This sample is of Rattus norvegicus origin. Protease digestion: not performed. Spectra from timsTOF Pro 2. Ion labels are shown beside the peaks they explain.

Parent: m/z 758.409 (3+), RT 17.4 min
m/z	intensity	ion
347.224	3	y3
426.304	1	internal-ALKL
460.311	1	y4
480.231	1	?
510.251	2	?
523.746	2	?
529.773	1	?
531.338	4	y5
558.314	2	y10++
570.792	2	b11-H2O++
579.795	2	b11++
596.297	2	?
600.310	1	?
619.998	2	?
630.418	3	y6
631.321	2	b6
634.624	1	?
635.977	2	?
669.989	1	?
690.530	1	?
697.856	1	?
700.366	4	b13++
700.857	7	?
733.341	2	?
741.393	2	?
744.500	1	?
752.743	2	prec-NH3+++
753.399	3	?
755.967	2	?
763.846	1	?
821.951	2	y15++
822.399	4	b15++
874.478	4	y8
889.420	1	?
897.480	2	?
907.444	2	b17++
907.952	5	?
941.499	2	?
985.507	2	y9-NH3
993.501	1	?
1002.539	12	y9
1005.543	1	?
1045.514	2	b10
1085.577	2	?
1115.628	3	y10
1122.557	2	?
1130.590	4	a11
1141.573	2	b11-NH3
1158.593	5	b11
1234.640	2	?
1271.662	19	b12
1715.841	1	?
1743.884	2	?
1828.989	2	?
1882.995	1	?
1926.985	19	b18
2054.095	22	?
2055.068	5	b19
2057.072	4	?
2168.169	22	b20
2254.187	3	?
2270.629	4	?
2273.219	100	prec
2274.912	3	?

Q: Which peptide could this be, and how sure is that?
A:
#1 GKKETSPETSLIQDEVALKLS [99%]

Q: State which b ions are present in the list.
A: b6, b10, b11, b12, b13, b15, b17, b18, b19 and b20.